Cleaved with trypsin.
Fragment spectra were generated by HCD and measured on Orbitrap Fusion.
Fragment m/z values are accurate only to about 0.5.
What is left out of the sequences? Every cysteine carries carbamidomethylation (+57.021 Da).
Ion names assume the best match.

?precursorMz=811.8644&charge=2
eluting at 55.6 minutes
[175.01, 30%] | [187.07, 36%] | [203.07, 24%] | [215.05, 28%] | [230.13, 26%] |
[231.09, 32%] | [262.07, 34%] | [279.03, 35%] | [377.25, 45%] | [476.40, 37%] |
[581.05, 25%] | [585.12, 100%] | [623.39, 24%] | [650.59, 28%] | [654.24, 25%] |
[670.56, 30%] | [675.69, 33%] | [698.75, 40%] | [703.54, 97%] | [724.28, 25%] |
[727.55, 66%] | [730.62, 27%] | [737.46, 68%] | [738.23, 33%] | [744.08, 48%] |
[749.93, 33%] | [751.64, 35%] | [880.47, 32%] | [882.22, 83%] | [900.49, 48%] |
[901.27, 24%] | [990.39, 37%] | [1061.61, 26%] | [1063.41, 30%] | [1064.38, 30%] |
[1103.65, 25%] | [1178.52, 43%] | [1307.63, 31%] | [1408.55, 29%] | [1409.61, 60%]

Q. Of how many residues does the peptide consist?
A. Length: 13 residues.

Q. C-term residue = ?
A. Lysine, K.

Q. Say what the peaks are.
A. {"y2": 262.07, "y3": 377.25, "y4": 476.40, "y5": 623.39, "y6": 737.46, "y7": 900.49, "y8": 1063.41, "y9": 1178.52, "y10": 1307.63, "y10^2": 654.24, "y11": 1408.55, "b2": 215.05, "y9-18^2": 581.05, "a2": 187.07}

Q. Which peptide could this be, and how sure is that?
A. LTTEDYYNFVDDK, high, 99%